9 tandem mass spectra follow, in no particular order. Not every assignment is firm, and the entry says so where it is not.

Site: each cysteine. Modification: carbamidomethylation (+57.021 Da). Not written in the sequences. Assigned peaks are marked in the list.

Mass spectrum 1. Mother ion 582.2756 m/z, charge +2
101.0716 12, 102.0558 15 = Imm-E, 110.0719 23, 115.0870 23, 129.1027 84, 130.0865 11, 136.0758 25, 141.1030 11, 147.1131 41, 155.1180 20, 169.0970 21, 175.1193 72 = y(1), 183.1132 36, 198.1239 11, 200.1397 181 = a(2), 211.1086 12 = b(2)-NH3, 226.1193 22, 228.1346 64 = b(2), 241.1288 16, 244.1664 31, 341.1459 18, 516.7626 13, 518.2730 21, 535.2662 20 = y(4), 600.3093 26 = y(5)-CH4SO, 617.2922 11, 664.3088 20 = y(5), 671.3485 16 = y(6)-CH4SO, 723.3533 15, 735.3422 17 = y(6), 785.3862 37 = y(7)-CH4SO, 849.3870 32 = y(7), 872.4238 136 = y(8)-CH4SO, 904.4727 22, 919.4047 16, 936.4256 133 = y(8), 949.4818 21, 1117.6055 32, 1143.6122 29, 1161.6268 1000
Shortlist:
1) NLSNAEVNM[Oxidation]R, 0.99
Mods: oxidation on M9
Protein: Prefoldin subunit 3 (Tb07.8P12.860, Q57TZ7)

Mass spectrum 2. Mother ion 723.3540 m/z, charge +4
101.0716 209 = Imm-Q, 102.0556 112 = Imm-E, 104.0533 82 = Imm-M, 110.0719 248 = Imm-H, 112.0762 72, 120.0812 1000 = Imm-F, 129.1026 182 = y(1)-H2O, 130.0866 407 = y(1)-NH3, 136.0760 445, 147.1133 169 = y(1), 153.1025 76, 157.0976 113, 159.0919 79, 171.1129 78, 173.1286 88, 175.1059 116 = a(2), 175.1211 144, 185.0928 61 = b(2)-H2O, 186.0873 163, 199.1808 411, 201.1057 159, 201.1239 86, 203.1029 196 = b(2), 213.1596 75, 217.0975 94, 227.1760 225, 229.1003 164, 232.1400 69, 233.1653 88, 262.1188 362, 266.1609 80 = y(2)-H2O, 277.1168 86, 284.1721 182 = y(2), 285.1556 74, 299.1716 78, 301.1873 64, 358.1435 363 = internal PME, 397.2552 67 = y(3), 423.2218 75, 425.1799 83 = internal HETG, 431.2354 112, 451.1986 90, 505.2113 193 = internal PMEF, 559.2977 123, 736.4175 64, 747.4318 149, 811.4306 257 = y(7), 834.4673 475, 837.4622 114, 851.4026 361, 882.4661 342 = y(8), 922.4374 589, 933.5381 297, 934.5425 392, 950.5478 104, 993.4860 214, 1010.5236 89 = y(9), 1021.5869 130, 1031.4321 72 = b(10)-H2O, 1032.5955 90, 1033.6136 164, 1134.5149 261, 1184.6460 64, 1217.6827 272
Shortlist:
1) TTSSFHETGTLTPMEFIQAGDELLHK, 0.90
Mods: none
Protein: Autophagocytosis associated protein, putative (25N14.320, Q586I8)

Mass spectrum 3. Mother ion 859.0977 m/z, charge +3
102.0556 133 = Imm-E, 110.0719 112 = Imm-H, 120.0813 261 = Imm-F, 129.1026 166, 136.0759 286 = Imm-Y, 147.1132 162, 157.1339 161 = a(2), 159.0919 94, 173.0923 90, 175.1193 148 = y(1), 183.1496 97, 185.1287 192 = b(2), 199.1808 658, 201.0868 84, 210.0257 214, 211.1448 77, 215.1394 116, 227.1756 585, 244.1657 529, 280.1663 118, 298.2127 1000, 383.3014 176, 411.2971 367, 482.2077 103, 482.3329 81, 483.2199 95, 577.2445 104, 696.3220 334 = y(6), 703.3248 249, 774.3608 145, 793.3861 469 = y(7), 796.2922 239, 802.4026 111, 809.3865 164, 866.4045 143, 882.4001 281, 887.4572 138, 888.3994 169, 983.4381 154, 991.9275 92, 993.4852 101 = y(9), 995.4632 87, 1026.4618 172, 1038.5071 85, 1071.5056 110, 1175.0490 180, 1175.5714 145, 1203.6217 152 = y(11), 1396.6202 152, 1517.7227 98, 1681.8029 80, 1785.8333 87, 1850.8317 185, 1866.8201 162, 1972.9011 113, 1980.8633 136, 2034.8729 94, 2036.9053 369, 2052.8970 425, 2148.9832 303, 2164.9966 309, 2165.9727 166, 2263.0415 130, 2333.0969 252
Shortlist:
1) LAMAVHTGDTFVEPLSIPVGDSYR, 0.90
Mods: none
Protein: adenylate cyclase (Tb05.45E22.820, Q57Z02)

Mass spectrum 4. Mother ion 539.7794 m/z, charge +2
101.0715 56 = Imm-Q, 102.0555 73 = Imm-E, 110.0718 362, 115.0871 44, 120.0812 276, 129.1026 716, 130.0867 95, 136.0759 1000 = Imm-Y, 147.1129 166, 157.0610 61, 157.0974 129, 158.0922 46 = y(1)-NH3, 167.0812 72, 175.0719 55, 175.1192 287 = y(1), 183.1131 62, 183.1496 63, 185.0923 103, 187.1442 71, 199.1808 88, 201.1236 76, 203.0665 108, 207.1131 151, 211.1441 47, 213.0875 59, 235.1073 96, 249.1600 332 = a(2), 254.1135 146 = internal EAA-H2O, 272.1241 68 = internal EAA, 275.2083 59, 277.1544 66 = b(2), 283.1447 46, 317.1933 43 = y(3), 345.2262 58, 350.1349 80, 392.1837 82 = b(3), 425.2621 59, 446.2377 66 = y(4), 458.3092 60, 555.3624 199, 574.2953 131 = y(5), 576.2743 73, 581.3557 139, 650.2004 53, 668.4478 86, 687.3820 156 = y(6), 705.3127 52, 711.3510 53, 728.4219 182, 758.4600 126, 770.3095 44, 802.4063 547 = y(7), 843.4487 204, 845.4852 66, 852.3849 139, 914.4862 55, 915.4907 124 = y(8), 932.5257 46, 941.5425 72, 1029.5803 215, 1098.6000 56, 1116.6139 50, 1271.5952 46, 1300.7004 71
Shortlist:
1) YLDLQEAAR, 0.99
Mods: none
Protein: Protein kinase, putative (Tb05.27M3.470, Q57Z61)

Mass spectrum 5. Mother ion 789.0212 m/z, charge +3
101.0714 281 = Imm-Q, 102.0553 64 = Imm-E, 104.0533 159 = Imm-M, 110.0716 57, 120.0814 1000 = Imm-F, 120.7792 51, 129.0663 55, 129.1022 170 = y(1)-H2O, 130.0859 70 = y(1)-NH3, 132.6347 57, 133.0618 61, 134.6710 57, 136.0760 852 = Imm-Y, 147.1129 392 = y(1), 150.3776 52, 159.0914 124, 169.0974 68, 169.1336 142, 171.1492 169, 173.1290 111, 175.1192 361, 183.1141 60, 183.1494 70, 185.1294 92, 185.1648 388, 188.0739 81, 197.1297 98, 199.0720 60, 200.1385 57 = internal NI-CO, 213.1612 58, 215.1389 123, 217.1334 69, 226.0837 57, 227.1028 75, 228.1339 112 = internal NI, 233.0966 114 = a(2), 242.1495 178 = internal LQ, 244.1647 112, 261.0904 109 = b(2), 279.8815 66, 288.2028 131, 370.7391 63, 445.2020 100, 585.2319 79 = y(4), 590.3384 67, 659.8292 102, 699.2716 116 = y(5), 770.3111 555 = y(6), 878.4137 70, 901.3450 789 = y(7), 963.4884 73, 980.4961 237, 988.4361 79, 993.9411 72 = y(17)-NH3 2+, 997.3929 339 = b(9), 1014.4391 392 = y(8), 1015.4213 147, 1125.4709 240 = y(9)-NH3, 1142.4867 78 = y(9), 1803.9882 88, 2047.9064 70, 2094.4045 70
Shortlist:
1) METSAESFNILQLMANDCYK, 0.90
Mods: only the fixed ones
Protein: Intraflagellar transport protein 56 homolog (PIFTC3, Q57ZL2)

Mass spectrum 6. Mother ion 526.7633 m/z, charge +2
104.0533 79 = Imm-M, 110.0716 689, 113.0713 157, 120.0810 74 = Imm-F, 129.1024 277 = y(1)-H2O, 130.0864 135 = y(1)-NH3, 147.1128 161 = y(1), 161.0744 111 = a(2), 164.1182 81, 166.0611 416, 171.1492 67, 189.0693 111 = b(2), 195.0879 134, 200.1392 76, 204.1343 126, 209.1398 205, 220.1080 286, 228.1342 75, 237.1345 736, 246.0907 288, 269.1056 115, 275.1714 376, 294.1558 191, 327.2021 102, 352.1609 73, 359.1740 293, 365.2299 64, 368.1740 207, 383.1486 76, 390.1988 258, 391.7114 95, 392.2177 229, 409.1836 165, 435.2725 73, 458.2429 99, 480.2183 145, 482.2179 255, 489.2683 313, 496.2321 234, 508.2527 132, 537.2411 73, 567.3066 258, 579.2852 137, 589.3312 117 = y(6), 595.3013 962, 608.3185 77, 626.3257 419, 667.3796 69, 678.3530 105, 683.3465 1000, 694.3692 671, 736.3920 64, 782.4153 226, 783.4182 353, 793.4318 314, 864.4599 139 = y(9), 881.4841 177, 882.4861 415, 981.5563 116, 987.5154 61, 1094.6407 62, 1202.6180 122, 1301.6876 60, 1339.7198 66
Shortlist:
1) GMAGFGANLSK, 0.90
Mods: none
Protein: Inosine-5'-monophosphate dehydrogenase (Tb05.1P6.110, Q57ZS7)

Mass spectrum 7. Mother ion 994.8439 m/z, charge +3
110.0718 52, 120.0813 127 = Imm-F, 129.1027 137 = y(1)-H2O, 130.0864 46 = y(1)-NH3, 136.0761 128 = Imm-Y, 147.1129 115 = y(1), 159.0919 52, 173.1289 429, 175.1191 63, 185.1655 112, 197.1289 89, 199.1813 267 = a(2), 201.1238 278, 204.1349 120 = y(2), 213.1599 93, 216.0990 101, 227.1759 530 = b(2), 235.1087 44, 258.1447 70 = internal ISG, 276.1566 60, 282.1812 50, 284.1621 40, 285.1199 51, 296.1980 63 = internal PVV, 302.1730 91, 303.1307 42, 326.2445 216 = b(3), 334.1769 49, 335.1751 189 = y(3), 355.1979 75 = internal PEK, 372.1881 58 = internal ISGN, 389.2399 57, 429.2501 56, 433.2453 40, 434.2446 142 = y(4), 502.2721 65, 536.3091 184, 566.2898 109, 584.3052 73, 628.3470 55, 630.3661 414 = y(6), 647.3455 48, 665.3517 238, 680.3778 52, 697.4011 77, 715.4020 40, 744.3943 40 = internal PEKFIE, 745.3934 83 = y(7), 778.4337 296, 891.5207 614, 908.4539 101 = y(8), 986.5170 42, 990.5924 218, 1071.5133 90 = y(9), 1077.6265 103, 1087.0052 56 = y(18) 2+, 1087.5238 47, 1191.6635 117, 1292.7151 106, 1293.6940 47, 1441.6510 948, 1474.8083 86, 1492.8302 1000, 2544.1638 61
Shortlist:
1) LLVISGNLPEKFIEENDYYDPVVMGK, 0.90
Mods: none
Protein: Clathrin heavy chain (Tb10.70.0830, Q38B01)

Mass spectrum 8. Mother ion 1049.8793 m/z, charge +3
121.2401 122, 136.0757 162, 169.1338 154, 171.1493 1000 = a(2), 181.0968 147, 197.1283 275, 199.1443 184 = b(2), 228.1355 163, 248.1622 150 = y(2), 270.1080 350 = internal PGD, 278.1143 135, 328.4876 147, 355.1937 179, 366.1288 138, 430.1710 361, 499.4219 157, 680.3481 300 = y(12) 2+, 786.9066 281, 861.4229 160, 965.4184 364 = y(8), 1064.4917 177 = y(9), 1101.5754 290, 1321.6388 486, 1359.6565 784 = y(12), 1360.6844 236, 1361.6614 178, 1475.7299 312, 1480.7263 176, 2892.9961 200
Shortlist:
1) VVPGDLVETRPIGDAPTAPVVVNEDIMDTK, 0.60

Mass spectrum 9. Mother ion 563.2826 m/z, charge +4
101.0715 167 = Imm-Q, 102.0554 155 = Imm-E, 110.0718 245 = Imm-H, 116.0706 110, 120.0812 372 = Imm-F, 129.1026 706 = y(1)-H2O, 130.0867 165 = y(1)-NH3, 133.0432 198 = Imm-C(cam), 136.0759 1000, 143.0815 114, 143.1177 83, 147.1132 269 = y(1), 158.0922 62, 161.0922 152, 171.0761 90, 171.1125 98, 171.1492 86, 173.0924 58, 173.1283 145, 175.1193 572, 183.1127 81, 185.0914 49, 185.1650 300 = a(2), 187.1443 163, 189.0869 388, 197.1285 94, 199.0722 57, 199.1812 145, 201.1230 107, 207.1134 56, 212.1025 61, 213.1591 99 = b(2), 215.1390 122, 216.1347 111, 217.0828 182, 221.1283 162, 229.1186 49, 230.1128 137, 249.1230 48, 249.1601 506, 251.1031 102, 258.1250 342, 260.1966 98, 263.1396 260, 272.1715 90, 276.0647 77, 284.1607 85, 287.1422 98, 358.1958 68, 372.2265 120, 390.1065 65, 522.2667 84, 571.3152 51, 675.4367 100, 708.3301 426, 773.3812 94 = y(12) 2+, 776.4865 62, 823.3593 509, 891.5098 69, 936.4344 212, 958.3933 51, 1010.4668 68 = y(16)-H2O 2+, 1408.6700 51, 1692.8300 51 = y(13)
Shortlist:
1) VISEEFCEINVHRPHQQK, 0.60

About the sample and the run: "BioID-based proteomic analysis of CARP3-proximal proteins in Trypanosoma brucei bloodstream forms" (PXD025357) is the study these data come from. Derived from Trypanosoma brucei. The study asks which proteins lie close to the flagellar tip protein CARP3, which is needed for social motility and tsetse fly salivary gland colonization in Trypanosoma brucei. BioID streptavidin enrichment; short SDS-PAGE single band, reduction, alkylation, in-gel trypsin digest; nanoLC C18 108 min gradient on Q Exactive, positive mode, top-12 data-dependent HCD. The proteins had been digested by trypsin. MS instrument: Q Exactive. Peaks come from MaxQuant's processed lists, in which most multiply charged fragments are given as 1+.